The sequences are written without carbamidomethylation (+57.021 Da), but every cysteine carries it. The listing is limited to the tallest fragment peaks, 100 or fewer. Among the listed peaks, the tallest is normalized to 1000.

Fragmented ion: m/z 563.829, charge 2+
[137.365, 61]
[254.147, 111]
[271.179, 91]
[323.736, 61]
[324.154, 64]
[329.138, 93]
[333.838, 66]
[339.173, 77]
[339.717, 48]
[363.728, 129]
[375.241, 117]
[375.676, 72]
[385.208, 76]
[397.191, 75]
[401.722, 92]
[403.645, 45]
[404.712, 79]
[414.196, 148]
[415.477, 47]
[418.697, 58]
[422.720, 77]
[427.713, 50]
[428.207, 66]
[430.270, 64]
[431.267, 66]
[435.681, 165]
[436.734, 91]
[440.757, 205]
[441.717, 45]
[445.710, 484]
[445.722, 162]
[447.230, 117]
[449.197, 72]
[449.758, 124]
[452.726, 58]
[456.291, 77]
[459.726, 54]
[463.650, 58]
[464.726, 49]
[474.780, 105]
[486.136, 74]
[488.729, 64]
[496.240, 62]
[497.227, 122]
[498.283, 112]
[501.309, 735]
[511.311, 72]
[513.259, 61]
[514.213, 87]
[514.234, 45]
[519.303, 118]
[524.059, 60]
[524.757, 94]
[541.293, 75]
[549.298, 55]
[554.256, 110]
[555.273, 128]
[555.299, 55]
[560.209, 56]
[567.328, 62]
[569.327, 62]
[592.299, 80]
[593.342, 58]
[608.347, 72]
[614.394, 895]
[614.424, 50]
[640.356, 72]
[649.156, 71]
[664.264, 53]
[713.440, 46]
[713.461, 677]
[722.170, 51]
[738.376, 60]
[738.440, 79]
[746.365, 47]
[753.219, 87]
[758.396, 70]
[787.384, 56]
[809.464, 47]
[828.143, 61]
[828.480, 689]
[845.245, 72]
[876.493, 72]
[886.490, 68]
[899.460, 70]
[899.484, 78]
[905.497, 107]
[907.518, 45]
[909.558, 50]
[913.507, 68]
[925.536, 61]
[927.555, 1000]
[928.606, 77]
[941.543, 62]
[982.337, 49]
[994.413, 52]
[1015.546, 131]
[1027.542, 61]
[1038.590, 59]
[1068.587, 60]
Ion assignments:
- 430.270: y4
- 501.309: y5
- 614.394: y6
- 713.461: y7
- 828.480: y8
- 927.555: y9
- 414.196: b4
- 513.259: b5
- 909.558: y9-H2O
- 1038.590: y10-NH3
- 519.303: y10-H2O 2+
- 496.240: b5-NH3
- 608.347: b6-H2O
- 271.179: a3
Peptide call: AQVDVLAAALR 0.99
Formula: C49H87N15O15 | Explained intensity: 40% | Backbone bonds with an ion: 6 of 10 | From protein: Serine/threonine-protein phosphatase 4 regulatory subunit 1 (PPP4R1, A0AAA9RZ41) | Location: 539-549 | Organism: Bos taurus

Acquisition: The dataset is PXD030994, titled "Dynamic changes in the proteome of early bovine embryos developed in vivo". The origin of the sample is Bos taurus. Recorded for this sample: strain: Holstein (donor dams); material: pooled embryos; setting: developed in vivo; time: blastocyst. Protein digestion was performed with trypsin. Instrument | timsTOF Pro.